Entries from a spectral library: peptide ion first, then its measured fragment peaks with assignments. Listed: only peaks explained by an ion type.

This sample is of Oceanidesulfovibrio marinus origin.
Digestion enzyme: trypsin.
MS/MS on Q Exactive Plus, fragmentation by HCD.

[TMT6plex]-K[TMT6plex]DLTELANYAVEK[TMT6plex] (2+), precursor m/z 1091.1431
230.170:745 [intact tag]
376.275:999 [y1]
505.317:606 [y2]
559.431:73 [a1]
587.428:320 [b1]
604.386:308 [y3]
672.402:38 [b8²⁺]
675.423:249 [y4]
702.453:698 [b2]
753.932:85 [b9²⁺]
789.448:135 [b10²⁺]
815.539:141 [b3]
838.486:178 [y5]
903.506:110 [b12²⁺]
916.587:71 [b4]
952.525:162 [y6]
1023.568:166 [y7]
1045.627:206 [b5]
1082.135:369 [precursor-H2O²⁺]
1082.632:554 [precursor-NH3²⁺]
1136.650:149 [y8]
1158.709:138 [b6]
1229.750:157 [b7]
1265.691:74 [y9]
1343.797:91 [b8]
1366.735:89 [y10]
1479.825:301 [y11]
1506.854:122 [b9]
1577.884:150 [b10]
1594.854:133 [y12]
1676.959:151 [b11]
1806.004:186 [b12]
Estimated confidence: very strong, 99%

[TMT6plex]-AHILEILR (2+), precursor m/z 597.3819
102.055:154 [immonium E]
110.071:188 [immonium H]
112.087:61 [immonium R-NH3]
158.092:116 [y1-NH3]
175.119:999 [y1]
230.170:701 [intact tag]
243.134:84 [LE internal]
271.176:173 [y2-NH3]
273.212:176 [a1]
288.202:75 [y2]
301.207:401 [b1]
332.721:69 [b4²⁺]
397.241:690 [b5²⁺]
401.286:300 [y3]
438.265:297 [b2]
447.281:66 [y7²⁺]
453.783:194 [b6²⁺]
551.350:219 [b3]
588.376:56 [precursor-H2O²⁺]
588.875:72 [precursor-H2O²⁺ 13C]
643.413:149 [y5]
664.434:109 [b4]
756.497:131 [y6]
793.476:368 [b5]
893.556:262 [y7]
906.560:174 [b6]
1019.646:93 [b7]
Estimated confidence: very strong, 99%

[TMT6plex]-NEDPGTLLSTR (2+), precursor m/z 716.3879
112.087:16 [immonium R-NH3]
158.092:30 [y1-NH3]
175.119:138 [y1]
230.170:160 [intact tag]
259.140:36 [y2-NH3]
344.213:60 [b1]
346.171:45 [y3-NH3]
363.198:21 [y3]
445.260:29 [a2]
473.255:87 [b2]
571.255:19 [b3-NH3]
588.282:999 [b3]
707.379:85 [precursor-H2O²⁺]
707.876:118 [precursor-NH3²⁺]
826.481:20 [y8-H2O]
843.405:44 [b6]
844.488:886 [y8]
959.513:41 [y9]
1069.572:28 [b8]
1088.562:23 [y10]
Estimated confidence: very strong, 99%

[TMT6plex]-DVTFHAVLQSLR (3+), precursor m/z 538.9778
110.071:999 [immonium H]
120.081:131 [immonium F]
158.092:31 [y1-NH3]
175.119:113 [y1]
181.108:26 [HA-CO internal]
209.103:49 [HA internal]
230.170:34 [intact tag]
271.177:17 [y2-NH3]
345.196:39 [b1]
375.235:46 [y3]
415.223:415 [b5²⁺]
444.265:42 [b2]
450.742:242 [b6²⁺]
462.275:68 [y8²⁺]
500.276:64 [b7²⁺]
503.293:97 [y4]
527.303:45 [b3-H2O]
545.313:195 [b3]
616.377:230 [y5]
664.387:69 [a4]
674.370:74 [b4-H2O]
692.381:392 [b4]
715.445:290 [y6]
786.482:321 [y7]
Estimated confidence: very strong, 99%

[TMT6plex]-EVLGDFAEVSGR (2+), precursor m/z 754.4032
102.055:86 [immonium E]
112.087:78 [immonium R-NH3]
120.081:256 [immonium F]
158.092:144 [y1-NH3]
175.119:430 [y1]
215.113:68 [y2-NH3]
230.170:999 [intact tag]
232.140:79 [y2]
302.146:144 [y3-NH3]
319.172:72 [y3]
331.217:310 [a1]
359.212:600 [b1]
418.240:349 [y4]
430.286:146 [a2]
458.280:436 [b2]
571.364:232 [b3]
743.413:697 [b5]
745.397:216 [precursor-H2O²⁺]
765.388:703 [y7]
890.481:136 [b6]
937.437:251 [y9]
961.521:110 [b7]
1050.521:287 [y10]
1090.561:262 [b8]
1149.587:223 [y11]
1189.630:88 [b9]
Estimated confidence: very strong, 99%